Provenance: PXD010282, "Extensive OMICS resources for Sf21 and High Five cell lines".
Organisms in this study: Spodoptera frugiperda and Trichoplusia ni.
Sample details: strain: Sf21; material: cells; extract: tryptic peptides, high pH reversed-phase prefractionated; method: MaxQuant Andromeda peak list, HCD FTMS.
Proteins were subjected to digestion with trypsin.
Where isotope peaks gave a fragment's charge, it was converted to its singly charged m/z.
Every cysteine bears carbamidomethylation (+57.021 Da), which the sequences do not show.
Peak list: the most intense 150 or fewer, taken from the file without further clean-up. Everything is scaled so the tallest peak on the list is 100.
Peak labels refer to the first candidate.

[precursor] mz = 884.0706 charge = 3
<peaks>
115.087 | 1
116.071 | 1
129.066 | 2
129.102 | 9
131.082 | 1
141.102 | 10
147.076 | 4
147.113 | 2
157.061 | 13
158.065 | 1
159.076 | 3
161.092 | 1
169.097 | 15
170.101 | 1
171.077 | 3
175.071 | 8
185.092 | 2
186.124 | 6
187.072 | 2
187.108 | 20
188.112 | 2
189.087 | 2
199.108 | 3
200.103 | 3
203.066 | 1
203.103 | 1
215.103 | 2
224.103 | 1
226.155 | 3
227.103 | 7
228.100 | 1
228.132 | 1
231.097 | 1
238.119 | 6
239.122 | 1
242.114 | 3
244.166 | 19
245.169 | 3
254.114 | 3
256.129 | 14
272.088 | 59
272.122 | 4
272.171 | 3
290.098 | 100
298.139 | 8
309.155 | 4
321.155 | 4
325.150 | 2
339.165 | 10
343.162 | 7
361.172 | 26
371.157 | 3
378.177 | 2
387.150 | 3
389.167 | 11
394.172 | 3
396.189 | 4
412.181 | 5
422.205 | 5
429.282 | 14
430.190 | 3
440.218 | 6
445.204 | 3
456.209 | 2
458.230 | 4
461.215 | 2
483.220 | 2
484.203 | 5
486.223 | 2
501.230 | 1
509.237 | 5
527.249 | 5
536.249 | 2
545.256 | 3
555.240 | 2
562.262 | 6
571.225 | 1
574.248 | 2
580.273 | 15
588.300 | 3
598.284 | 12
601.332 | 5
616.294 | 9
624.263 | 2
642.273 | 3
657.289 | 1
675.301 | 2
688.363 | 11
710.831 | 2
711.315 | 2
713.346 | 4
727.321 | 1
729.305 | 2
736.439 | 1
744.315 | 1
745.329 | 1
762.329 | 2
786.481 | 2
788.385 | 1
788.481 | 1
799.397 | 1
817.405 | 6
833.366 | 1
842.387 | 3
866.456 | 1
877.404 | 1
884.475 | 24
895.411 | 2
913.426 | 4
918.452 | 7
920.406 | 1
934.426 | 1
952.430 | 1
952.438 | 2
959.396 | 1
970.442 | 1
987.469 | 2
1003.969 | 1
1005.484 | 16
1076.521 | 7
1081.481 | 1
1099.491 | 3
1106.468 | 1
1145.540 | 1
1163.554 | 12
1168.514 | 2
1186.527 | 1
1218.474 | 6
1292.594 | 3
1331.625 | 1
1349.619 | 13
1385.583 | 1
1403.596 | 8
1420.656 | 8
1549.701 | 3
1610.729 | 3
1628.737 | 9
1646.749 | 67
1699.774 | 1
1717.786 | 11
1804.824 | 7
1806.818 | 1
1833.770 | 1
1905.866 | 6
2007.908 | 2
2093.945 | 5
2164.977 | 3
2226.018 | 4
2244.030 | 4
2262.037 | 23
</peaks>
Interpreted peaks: 290.098 b3 | 1646.749 y17 | 272.088 b3-H2O | 361.172 a4 | 2262.037 y24 | 187.108 internal-DV-CO | 244.166 y2 | 1005.484 y10 | 169.097 internal-PA | 429.282 y4 | 256.129 internal-PAS | 1349.619 y14 | 157.061 b2-H2O | 1163.554 y12 | 688.363 y7 | 1717.786 y18 | 389.167 b4 | 141.102 internal-PA-CO | 1628.737 y17-H2O | 129.102 y1-H2O | 1420.656 y15 | 298.139 internal-APE | 175.071 b2 | 227.103 internal-PE | 1076.521 y11 | 918.452 y9 | 1804.824 y19 | 817.405 y8 | 238.119 internal-PAS-H2O | 186.124 internal-GK | 1905.866 y20 | 484.203 internal-PEAGE | 2093.945 y22 | 601.332 y6 | 2244.030 y24-H2O | 147.076 a2 | 226.155 y2-H2O | 387.150 internal-EAGE | 371.157 b4-H2O | 545.256 internal-PASTTS | 1292.594 y13 | 245.169 y2 isotope | 171.077 internal-ST-H2O | 2164.977 y23 | 199.108 internal-PE-CO | 159.076 internal-AS | 1549.701 y16 | 129.066 internal-AG | 187.072 internal-GE | 987.469 y10-H2O | 486.223 b5 | 215.103 internal-DV | 710.831 y15(2+) | 185.092 internal-TT-H2O | 147.113 y1 | 188.112 internal-DV-CO isotope | 189.087 internal-ST | 203.103 internal-TT | 170.101 internal-PA isotope | 799.397 y8-H2O | 727.321 b8-H2O | 745.329 b8 | 1145.540 y12-H2O | 203.066 internal-SD | 131.082 internal-AS-CO | 1699.774 y18-H2O | 1003.969 y21(2+) | 231.097 internal-TE | 158.065 b2-H2O isotope | 161.092 internal-ST-CO | 239.122 internal-PAS-H2O isotope
Candidate peptides:
#1 SSDVPASTTSAPEAGESASTESGDGKPK [0.99]
PTMs: none | Precursor mass error: +0.4 ppm | Share of listed intensity explained: 72% | Cleavages seen: 24 of 27 | Organism: Spodoptera frugiperda | Order taken from the database: G23-D24, G25-K26